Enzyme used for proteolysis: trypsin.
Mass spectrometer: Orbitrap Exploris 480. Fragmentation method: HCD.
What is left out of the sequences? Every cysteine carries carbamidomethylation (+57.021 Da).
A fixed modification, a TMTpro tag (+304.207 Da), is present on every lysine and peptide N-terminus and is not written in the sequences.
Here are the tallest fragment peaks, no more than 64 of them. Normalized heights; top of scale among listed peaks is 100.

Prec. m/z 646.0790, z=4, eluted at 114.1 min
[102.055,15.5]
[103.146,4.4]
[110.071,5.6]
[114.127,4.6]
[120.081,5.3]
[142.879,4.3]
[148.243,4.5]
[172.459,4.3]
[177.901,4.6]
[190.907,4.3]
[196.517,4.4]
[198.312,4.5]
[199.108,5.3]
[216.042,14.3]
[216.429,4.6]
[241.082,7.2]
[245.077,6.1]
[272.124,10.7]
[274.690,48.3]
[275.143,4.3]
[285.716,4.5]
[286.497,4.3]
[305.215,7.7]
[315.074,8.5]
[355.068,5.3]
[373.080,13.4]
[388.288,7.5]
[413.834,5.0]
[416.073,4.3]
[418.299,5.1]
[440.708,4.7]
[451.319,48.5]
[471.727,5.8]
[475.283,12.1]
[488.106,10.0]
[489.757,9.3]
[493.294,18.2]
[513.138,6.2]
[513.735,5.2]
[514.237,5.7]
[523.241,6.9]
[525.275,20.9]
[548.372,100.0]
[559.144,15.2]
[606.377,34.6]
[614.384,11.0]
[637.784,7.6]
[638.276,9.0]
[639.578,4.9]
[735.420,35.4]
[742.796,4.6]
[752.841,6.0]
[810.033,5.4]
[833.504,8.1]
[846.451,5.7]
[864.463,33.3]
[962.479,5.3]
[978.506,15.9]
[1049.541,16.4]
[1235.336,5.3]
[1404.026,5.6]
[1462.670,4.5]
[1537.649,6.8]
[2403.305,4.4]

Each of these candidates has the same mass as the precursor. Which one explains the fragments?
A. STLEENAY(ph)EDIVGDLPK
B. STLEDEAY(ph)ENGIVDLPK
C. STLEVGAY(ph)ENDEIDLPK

The answer is A, STLEENAY(ph)EDIVGDLPK. Matched b and y ions by option: 10 for A, 6 for B and 6 for C.

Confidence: 99%
Peak annotations:
451.319 → y1
548.372 → y2
274.690 → y2^2+
833.504 → y5
493.294 → b2
606.377 → b3
735.420 → b4
864.463 → b5
978.506 → b6
1049.541 → b7
475.283 → b2-H2O
846.451 → b5-H2O
245.077 → internal-ED
272.124 → internal-VGD
315.074 → internal-AY(ph)
355.068 → internal-Y(ph)E-H2O
373.080 → internal-Y(ph)E
488.106 → internal-Y(ph)ED
559.144 → internal-AY(ph)ED
102.055 → immonium E
216.042 → immonium Y(ph)
305.215 → cleaved tag